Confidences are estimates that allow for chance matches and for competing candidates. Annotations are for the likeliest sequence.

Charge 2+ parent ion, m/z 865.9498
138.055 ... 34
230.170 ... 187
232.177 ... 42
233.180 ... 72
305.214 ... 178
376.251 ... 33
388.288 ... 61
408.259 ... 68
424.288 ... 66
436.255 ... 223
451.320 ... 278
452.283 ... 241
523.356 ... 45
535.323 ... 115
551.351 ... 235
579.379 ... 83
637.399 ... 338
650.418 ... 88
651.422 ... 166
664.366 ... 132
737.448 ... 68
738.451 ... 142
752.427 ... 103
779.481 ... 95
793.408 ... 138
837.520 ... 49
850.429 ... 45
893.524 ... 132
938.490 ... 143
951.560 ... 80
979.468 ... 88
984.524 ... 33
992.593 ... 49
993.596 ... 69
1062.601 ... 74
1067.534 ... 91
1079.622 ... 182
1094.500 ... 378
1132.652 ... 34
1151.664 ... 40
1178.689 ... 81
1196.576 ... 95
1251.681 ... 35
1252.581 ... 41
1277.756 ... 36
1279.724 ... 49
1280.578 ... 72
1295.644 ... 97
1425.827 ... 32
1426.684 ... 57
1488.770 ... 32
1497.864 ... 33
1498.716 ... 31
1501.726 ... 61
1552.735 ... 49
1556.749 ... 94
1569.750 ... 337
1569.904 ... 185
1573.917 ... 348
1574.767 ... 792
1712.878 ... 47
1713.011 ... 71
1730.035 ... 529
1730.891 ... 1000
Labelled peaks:
* 305.214 = intact tag
* 408.259 = a1
* 436.255 = b1
* 451.320 = y1
* 535.323 = b2
* 637.399 = y2
* 664.366 = b3
* 752.427 = y3
* 793.408 = b4
* 850.429 = b5
* 938.490 = y5
* 979.468 = b6
* 1067.534 = y6
* 1094.500 = b7
* 1196.576 = y7
* 1252.581 = a8
* 1280.578 = b8
* 1295.644 = y8
* 1730.891 = precursor
Putative IDs:
  [+304.2071]-MVEEGEDWK[+304.2071] (0.99)
Modified residues: a TMTpro tag on the N-terminus and a TMTpro tag on K9
Formula: C64[13C]14H121N13[15N]4O24S
Monoisotopic mass: 1729.8842 Da
Precursor error: +0.5 ppm
Cleavages seen: 8 of 8
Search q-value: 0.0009
Cleavage: one end was not made by the enzyme

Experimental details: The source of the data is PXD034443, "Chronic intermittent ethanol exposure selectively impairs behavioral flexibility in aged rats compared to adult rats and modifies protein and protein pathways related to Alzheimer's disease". Species of origin: Rattus norvegicus. Sample details: material: hippocampus; time: young adult (8 weeks old at start); tmt mix: ethanol gavage and water gavage rats; fraction: 16. The protease here was trypsin. Instrument: Q Exactive HF.